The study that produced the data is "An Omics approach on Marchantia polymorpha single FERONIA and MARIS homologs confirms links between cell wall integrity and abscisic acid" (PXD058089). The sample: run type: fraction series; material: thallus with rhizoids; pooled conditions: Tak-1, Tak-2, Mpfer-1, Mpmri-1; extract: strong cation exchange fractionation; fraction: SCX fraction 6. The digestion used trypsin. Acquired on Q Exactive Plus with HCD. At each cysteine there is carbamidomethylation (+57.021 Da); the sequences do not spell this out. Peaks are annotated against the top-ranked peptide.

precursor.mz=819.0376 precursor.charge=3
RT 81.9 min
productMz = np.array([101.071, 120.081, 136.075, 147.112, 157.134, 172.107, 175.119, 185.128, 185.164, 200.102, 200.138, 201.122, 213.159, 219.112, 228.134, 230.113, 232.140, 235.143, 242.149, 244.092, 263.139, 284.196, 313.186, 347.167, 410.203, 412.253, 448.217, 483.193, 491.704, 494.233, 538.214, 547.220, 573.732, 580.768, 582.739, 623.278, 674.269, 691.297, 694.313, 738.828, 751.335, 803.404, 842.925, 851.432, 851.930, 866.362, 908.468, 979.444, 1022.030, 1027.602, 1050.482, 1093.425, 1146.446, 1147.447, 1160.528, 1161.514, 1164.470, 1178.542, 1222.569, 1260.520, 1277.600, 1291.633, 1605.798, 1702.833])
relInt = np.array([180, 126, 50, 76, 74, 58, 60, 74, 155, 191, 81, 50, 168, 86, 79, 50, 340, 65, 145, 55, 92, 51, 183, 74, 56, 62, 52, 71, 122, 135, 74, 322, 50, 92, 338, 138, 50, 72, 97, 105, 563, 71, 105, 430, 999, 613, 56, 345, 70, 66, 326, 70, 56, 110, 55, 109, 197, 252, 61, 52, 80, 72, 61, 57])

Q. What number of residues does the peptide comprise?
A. Number of residues: 22.

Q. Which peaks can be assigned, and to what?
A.
  175.119 y1+
  232.140 y2+
  347.167 y3+
  494.233 y4+
  623.278 y5+
  694.313 y6+
  751.335 y7+
  866.362 y8+
  979.444 y9+
  1050.482 y10+
  1178.542 y11+
  1291.633 y12+
  219.112 b2+
  448.217 b4+
  691.297 b6+
  1093.425 b9+
  1164.470 b10+
  1160.528 y11-H2O+
  1161.514 y11-NH3+
  580.768 y11-H2O++
  674.269 b6-NH3+
  1147.447 b10-NH3+
  1260.520 b11-NH3+
  157.134 internal AI-CO
  172.107 internal QA-CO
  185.128 internal AI
  200.102 internal QA
  230.113 internal TQ
  242.149 internal IQ
  244.092 internal NE
  313.186 internal QAI
  101.071 Imm-Q
  120.081 Imm-F

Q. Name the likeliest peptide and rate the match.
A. FATQNECNQAIQALDGAEFDGR, probability 0.99